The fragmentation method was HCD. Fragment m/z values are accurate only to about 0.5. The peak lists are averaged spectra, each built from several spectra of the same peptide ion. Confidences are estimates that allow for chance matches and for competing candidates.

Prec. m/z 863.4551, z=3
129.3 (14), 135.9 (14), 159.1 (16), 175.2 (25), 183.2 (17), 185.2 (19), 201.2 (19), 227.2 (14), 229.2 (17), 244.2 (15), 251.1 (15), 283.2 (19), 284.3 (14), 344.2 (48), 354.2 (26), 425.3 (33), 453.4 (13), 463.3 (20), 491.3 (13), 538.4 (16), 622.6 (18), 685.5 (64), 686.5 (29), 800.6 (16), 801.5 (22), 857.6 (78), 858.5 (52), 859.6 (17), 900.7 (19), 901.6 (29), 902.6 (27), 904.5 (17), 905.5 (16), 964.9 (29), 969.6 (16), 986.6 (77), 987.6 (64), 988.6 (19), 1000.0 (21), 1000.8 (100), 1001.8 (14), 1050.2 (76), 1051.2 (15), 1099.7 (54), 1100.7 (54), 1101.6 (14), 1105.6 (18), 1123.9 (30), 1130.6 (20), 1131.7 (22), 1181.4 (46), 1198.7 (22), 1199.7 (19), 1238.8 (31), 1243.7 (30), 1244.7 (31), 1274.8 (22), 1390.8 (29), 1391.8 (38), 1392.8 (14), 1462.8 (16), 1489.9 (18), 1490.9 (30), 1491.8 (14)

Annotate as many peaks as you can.
175.2 -> y1 +R, 425.3 -> y3 +HL, 538.4 -> y4 +I, 685.5 -> y5 +F, 800.6 -> y6 +D, 857.6 -> y7 +G, 986.6 -> y8 +E, 1099.7 -> y9 +I, 1198.7 -> y10 +V, 964.9 -> y16^2, 1000.0 -> y17^2 +A, 229.2 -> b2 +LD, 344.2 -> b3 +D, 491.3 -> b4 +F, 904.5 -> b8, 1130.6 -> b10 +PE, 1243.7 -> b11 +L, 622.6 -> b11^2, 1390.8 -> b12 +F, 1489.9 -> b13 +V, 969.6 -> y8-NH3, 201.2 -> a2, 463.3 -> a4, 686.5 -> y5+i, 858.5 -> y7+i, 1199.7 -> y10+i

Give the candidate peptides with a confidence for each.
LDDFVASRPELFVIEGDFIHLR
Certainty: 0.99